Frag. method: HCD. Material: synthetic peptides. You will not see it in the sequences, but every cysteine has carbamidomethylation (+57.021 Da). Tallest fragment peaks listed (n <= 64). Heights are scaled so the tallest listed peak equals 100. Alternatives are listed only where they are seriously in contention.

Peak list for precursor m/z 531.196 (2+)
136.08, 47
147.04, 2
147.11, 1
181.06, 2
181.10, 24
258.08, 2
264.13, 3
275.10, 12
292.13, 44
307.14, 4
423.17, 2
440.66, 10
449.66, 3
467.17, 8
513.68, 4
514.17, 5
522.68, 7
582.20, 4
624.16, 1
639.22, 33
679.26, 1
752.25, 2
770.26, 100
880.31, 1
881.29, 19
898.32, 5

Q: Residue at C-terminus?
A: K = lysine.

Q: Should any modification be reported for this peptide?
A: None.

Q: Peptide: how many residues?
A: Residues: 8.

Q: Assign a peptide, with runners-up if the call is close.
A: YQMGDCCK
Estimated probability: 0.99
Could also be: none found

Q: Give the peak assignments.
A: Y immonium = 136.08; y1+ = 147.11; a2+ = 264.13; b2-NH3+ = 275.10; b2+ = 292.13; y2+ = 307.14; b3+ = 423.17; y7-H2O++ = 440.66; y7++ = 449.66; y3+ = 467.17; prec-NH3++ = 522.68; y4+ = 582.20; y5+ = 639.22; y6-H2O+ = 752.25; y6+ = 770.26; y7-H2O+ = 880.31; y7-NH3+ = 881.29; y7+ = 898.32

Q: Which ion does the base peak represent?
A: The identity of the m/z 770.26 peak is y6+: the last 6 residues (MGDCCK), charge 1+.